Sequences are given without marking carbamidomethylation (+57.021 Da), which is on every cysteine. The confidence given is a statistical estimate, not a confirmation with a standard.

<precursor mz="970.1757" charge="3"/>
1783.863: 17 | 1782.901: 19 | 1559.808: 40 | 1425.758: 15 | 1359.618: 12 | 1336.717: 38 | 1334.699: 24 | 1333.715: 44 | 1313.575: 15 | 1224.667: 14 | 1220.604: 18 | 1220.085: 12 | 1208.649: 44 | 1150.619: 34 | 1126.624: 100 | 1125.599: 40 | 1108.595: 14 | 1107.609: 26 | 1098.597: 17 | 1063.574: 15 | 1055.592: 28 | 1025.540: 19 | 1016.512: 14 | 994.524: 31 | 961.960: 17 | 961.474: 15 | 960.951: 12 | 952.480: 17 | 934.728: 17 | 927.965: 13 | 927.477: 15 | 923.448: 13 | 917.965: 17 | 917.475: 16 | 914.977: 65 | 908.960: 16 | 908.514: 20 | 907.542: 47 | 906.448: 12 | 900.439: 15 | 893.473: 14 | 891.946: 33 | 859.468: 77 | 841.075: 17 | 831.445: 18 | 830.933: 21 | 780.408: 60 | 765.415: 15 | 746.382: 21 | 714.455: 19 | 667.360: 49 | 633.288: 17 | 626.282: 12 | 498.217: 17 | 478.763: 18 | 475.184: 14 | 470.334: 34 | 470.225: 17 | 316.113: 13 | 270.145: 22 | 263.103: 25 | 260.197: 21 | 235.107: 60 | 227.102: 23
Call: FAREEIIPVAPEYDKSGEYPFPLIK
Est. probability: 0.99
Modified residues: none
Chemical formula: C138H206N30O39
Precursor error: -0.2 ppm
Matched intensity: 39%
Bonds covered: 12 of 24
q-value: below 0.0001
From protein: Medium-chain specific acyl-CoA dehydrogenase, mitochondrial (Acadm, P45952)
Protein positions: 55-79
Species: Mus musculus
Measured neutral mass: 2907.505 Da
Stretches of unproven order: F1-E5, P11-K15, G17-E18, P20-F21, P22-L23, I24-K25
Peak annotations: 260.20: y2 | 470.33: y4 | 478.76: b8^2 | 633.29: b5 | 714.46: y6 | 746.38: b6 | 859.47: b7 | 891.95: y15^2 | 914.98: b16-NH3^2 | 927.48: y16^2 | 1016.51: b18^2 | 1025.54: y18^2 | 1055.59: b9 | 1063.57: y9 | 1108.60: b10-H2O | 1126.62: b10 | 1150.62: y10 | 1220.09: b21^2 | 1334.70: b12-H2O | 1336.72: y23-H2O^2 | 1782.90: y15

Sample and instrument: The sample derives from Mus musculus. Conditions of this sample: strain: C57BL/6; material: jejunum enterocytes. Proteolytic enzyme: trypsin. The spectra were recorded with HCD fragmentation.